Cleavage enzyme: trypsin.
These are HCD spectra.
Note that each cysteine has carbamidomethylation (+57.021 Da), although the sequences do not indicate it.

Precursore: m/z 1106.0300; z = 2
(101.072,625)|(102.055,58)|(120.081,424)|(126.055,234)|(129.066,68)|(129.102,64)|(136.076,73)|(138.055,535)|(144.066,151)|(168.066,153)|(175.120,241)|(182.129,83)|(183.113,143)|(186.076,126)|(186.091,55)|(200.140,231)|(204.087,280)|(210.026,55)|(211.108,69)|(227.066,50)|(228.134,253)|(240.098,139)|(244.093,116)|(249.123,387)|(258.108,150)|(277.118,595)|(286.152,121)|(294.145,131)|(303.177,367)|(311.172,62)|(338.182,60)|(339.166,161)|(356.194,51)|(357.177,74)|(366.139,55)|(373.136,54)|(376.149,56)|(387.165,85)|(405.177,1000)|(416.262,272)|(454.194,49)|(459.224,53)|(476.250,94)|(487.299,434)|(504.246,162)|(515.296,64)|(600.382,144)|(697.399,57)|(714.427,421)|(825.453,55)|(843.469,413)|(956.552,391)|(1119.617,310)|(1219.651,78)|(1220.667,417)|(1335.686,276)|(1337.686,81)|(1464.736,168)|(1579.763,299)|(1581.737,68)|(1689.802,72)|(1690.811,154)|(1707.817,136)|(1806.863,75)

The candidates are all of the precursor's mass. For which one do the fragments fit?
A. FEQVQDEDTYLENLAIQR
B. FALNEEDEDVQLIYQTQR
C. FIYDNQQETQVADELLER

Candidate A: FEQVQDEDTYLENLAIQR. The matched b and y ions number 17 for A, 2 for B and 1 for C.

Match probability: 0.99
Fragment assignments: 101.072 immonium Q | 102.055 immonium E | 120.081 immonium F | 136.076 immonium Y | 175.120 y1 | 200.140 internal QV-CO | 228.134 internal QV | 240.098 internal EQ-H2O | 244.093 internal QD | 249.123 a2 | 258.108 internal EQ | 277.118 b2 | 286.152 y2-NH3 | 303.177 y2 | 339.166 internal EQV-H2O | 356.194 internal QVQ | 357.177 internal EQV | 373.136 internal QDE | 387.165 b3-H2O | 405.177 b3 | 416.262 y3 | 476.250 a4 | 487.299 y4 | 504.246 b4 | 600.382 y5 | 697.399 y6-NH3 | 714.427 y6 | 825.453 y7-H2O | 843.469 y7 | 956.552 y8 | 1119.617 y9 | 1220.667 y10 | 1335.686 y11 | 1464.736 y12 | 1579.763 y13 | 1689.802 y14-H2O | 1707.817 y14